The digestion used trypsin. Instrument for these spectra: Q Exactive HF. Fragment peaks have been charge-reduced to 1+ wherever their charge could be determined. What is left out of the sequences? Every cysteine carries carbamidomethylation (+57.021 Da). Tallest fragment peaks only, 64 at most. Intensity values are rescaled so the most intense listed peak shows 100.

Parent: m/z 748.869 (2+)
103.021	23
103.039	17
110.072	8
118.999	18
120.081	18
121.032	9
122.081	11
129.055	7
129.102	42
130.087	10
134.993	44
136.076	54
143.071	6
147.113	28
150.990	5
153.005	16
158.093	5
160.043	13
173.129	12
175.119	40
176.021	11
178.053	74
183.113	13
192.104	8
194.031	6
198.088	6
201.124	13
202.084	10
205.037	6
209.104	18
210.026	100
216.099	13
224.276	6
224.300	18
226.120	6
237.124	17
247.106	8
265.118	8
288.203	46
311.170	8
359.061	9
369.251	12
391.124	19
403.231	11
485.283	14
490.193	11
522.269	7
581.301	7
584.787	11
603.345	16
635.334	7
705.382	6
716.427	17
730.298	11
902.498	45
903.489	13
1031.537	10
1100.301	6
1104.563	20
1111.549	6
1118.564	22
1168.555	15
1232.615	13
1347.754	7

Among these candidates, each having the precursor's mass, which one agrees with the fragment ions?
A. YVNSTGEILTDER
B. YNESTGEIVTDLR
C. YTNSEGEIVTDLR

Answer: C, YTNSEGEIVTDLR.

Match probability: 0.90
Fragment annotation: 136.08: imm. Y, 288.20: y2, 902.50: y8, 175.12: y1, 1118.56: y10, 237.12: a2, 716.43: y6, 603.35: y5, 1232.62: y11, 403.23: y3, 1031.54: y9, 265.12: b2, 247.11: b2-H2O, 158.09: y1-NH3